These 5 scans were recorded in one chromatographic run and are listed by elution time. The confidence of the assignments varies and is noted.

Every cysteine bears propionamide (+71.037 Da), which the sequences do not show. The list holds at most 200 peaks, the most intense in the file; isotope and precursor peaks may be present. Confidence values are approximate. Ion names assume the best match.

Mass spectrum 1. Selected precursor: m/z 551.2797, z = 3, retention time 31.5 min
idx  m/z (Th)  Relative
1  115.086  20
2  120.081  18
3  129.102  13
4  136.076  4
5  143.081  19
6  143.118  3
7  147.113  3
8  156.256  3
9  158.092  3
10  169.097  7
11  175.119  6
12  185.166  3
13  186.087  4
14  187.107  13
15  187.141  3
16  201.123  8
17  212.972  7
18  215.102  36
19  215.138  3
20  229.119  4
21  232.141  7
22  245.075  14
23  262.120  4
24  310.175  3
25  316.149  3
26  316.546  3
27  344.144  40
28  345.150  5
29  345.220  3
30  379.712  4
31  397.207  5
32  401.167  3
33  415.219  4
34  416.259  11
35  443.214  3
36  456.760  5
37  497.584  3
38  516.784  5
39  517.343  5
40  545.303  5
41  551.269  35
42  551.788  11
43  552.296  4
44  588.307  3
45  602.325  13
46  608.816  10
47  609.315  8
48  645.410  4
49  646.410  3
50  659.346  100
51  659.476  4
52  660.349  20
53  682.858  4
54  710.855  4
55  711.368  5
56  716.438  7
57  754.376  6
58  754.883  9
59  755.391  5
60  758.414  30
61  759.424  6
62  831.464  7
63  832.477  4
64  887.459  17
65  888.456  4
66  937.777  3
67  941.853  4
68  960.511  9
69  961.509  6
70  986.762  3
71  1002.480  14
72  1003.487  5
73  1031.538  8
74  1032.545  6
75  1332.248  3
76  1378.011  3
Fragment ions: 175.119 y_1 | 232.141 y_2 | 682.858 y_13++ | 758.414 b_7 | 379.712 b_7++ | 887.459 b_8 | 710.855 b_13++ | 158.092 y_1-NH3 | 120.081 imm(F) | 759.424 b_7 M+1 | 888.456 b_8 M+1
Best candidate: TWIKAGTEMGPFTGR, very weak, 30%
Probable second peptide in the scan: VDEVGGEALGR (2+), giving 215.102 b_2 | 344.144 b_3 | 416.259 y_4 | 443.214 b_4 | 545.303 y_5 | 602.325 y_6 | 659.346 y_7 | 1002.480 y_10

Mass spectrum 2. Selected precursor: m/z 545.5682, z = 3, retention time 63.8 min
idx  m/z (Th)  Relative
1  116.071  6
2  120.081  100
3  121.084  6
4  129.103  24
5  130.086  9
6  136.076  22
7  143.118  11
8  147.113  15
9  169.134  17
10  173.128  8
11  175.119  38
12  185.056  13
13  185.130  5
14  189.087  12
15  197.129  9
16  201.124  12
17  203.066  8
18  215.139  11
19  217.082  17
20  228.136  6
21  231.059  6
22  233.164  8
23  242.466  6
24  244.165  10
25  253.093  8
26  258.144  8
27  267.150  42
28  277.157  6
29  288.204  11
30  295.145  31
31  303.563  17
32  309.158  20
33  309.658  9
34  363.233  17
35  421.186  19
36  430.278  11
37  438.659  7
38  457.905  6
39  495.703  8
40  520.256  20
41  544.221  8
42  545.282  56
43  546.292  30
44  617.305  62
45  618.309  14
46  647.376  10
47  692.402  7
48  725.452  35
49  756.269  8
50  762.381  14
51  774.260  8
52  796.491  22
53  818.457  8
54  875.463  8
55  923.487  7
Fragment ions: 175.119 y_1 | 421.186 y_3 | 520.256 y_4 | 617.305 y_5 | 309.158 y_5++ | 231.059 b_2 | 774.260 b_7 | 756.269 b_7-H2O | 203.066 a_2 | 120.081 imm(F) | 121.084 imm(F) M+1 | 309.658 y_5++ M+1 | 618.309 y_5 M+1
Best candidate: DDGSFHDPFPVMDR, strong, 90%

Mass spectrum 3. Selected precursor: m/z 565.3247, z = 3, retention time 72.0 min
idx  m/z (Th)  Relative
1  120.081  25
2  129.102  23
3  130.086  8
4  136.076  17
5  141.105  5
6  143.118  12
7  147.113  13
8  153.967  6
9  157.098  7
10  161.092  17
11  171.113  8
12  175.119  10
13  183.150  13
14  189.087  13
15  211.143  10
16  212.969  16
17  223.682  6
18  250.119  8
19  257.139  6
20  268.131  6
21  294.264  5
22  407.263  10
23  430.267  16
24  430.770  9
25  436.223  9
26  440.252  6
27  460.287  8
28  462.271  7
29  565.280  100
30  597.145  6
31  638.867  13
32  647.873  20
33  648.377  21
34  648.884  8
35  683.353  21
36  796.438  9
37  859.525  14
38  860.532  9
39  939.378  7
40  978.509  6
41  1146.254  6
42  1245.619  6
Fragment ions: -
Best candidate: unassigned

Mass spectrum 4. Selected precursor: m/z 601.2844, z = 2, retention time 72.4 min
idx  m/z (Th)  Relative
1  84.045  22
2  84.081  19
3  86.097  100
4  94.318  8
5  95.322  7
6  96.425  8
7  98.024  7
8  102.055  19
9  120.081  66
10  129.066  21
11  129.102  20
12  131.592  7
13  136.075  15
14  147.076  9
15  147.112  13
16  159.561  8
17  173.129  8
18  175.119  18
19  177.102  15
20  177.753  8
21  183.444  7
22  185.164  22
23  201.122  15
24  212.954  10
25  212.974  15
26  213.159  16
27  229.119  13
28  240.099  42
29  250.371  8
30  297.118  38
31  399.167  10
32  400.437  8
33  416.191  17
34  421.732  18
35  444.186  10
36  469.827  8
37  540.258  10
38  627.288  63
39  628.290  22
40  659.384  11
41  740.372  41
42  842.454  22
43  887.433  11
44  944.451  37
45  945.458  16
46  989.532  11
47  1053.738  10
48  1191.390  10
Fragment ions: -
Best candidate: unidentified

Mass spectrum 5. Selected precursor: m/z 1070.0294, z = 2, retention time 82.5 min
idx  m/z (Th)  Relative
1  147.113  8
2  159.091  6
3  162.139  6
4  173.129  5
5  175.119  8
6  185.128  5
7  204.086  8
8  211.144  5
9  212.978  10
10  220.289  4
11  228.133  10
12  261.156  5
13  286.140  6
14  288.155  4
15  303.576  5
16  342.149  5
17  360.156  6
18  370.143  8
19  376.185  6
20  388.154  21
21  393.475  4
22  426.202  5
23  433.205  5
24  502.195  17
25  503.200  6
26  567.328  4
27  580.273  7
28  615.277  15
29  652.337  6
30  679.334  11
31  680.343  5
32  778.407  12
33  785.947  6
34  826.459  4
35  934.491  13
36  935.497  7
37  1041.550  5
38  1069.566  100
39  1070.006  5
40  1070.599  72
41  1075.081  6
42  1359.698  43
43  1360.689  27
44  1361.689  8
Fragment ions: -
Best candidate: no reliable match

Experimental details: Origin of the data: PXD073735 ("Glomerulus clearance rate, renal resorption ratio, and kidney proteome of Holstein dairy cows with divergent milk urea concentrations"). Material from Bos taurus was analysed. Experimental condition: strain: German Holstein; material: kidney cortex and medulla; medium: total mixed ration, 15% crude protein. Proteolysis: trypsin. Data were collected on Q Exactive HF.